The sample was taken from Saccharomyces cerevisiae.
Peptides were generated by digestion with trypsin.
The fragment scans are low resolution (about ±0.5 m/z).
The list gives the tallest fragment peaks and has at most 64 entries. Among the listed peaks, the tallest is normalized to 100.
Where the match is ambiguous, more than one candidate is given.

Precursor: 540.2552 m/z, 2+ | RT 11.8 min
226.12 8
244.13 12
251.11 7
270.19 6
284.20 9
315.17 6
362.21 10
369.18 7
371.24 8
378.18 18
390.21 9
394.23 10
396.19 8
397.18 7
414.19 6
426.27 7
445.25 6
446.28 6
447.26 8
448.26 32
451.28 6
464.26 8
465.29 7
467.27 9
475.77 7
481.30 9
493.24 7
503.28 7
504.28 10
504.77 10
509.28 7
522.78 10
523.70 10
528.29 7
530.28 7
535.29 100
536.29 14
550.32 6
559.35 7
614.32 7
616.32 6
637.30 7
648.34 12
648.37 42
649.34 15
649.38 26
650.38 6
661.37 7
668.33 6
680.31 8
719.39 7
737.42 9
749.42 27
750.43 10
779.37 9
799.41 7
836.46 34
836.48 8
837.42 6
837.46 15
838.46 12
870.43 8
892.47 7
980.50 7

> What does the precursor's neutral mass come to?
Taking the proton mass 1.00728 off the m/z and then multiplying by 2 gives 1078.496 Da.

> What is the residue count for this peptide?
9 residues in total.

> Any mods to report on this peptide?
Modifications to report: none.

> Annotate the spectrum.
535.29 is y(4); 648.37 is y(5); 836.46 is y(7); 448.26 is y(3); 749.42 is y(6); 649.34 is y(5) 13C; 536.29 is y(4) 13C; 244.13 is b(2); 750.43 is y(6) 13C; 226.12 is b(2)-H2O; 528.29 is b(5)-NH3; 475.77 is y(8)^2+; 614.32 is b(6)-H2O; 414.19 is b(4)-H2O

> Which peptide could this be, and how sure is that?
ENSTISWDK, probability 0.99

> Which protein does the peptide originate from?
ATP-dependent bile acid permease (YBT1, P32386), residues 697 to 705.

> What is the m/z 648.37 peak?
m/z 648.37 is labelled y(5), which refers to the last 5 residues (ISWDK), charge 1+.

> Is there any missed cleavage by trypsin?
No missed sites.